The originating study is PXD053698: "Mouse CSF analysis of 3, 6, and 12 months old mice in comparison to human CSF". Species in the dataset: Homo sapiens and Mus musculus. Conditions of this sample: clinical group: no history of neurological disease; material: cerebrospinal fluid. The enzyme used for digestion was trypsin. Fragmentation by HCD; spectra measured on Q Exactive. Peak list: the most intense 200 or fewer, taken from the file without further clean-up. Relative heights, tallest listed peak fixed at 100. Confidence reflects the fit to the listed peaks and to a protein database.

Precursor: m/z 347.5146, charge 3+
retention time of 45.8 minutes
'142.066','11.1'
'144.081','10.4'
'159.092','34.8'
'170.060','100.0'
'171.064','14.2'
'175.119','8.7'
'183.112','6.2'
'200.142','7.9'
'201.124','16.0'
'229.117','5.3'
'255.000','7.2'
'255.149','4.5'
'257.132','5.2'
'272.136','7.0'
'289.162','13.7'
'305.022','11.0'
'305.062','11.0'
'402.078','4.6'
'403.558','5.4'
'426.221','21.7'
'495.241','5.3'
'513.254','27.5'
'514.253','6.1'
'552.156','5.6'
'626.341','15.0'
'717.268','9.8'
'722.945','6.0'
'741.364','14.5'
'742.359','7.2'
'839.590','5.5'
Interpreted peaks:
* 175.119 = y1 +R
* 289.162 = y2 +N
* 426.221 = y3 +H
* 513.254 = y4 +S
* 257.132 = y4++
* 626.341 = y5 +L
* 741.364 = y6 +D
* 272.136 = y2-NH3
* 495.241 = y4-H2O
* 183.112 = int LS-H2O
* 201.124 = int LS
* 229.117 = int LD
* 159.092 = imm W
* 514.253 = y4 isotope
Candidate: WLDLSHNR
Confidence in the match: 99%
Alternatives: none found
Modified residues: none | Calculated mass: 1039.5199 Da | Neutral mass: 1039.522 Da | Stretches of unproven order: W1-L2